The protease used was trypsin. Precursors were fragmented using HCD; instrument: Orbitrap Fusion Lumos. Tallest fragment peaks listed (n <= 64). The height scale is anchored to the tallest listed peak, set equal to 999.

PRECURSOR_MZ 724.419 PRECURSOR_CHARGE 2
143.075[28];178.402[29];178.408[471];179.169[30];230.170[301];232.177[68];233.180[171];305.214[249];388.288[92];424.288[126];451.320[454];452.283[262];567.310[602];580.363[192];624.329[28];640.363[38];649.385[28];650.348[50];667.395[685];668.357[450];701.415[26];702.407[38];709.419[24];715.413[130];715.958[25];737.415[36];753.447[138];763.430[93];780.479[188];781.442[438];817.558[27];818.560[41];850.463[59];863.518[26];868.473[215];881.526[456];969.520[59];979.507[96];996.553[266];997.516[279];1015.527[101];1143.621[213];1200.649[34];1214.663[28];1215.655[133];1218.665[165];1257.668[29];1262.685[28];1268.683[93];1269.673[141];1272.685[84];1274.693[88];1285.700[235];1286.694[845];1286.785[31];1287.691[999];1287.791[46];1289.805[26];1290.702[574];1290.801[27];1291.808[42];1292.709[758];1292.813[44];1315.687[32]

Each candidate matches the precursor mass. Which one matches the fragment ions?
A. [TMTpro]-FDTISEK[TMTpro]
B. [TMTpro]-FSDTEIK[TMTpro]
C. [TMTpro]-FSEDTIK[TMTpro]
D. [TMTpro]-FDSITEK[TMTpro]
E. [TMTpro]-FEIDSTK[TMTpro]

Answer A: [TMTpro]-FDTISEK[TMTpro].

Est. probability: 99%
Assigned peaks:
305.21,tag ion
424.29,a_1
451.32,y_1
452.28,b_1
567.31,b_2
580.36,y_2
640.36,a_3
649.39,y_3-H2O
650.35,b_3-H2O
667.40,y_3
668.36,b_3
715.41,parent-H2O(2+)
753.45,a_4
763.43,b_4-H2O
780.48,y_4
781.44,b_4
850.46,b_5-H2O
863.52,y_5-H2O
868.47,b_5
881.53,y_5
969.52,a_6
979.51,b_6-H2O
996.55,y_6
997.52,b_6